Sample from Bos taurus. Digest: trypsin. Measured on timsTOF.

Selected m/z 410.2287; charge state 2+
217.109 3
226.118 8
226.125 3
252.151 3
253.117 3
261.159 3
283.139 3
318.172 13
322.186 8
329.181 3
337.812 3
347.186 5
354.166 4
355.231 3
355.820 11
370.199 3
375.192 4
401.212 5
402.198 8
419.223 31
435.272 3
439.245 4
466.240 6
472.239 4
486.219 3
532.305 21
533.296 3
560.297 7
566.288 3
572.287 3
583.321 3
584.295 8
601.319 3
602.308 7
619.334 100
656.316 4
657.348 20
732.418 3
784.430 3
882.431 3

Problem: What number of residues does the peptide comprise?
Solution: Its length is 8 residues.

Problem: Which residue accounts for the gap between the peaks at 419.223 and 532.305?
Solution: The peaks are 113.082 apart, matching leucine or isoleucine (L/I) with residue mass 113.084.

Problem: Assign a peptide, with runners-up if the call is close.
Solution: {"SLSLTGNK": 0.99}

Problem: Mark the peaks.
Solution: y6 619.334, y4 419.223, y5 532.305, y3 318.172, y4-NH3 402.198, y6-NH3 602.308, y4-H2O 401.212, b7-NH3 656.316, y6-H2O 601.319, y2 261.159, y7 732.418

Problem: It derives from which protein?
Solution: NACHT, LRR and PYD domains-containing protein 5 (NLRP5, Q647I9), residues 797 to 804.